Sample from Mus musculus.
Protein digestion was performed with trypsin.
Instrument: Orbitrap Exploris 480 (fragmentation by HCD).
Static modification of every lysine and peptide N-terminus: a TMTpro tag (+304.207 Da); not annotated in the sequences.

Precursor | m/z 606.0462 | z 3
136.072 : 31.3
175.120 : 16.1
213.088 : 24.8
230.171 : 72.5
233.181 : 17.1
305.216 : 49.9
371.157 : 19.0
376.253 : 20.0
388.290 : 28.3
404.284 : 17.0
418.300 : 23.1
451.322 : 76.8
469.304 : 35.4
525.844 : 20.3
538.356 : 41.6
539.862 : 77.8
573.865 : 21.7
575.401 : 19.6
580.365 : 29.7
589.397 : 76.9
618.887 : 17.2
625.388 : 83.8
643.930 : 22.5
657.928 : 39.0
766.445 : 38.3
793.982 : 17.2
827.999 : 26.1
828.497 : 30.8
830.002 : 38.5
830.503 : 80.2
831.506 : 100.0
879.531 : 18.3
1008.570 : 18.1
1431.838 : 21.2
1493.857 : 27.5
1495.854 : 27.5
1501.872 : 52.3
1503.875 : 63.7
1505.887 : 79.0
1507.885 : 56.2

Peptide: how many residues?
Its length is 7 residues.

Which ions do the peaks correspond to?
{"y1": 451.322, "y2": 580.365, "y3": 766.445, "y4": 879.531, "y5": 1008.570, "b1": 376.253, "b3²⁺": 469.304, "b4²⁺": 525.844, "b5²⁺": 618.887, "cleaved tag": 305.216}

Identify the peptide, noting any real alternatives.
AKELWEK (confidence 99%)

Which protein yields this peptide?
Peroxiredoxin-like 2A (Prxl2a, Q9CYH2), residues 55 to 61.

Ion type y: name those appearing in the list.
y1, y2, y3, y4 and y5.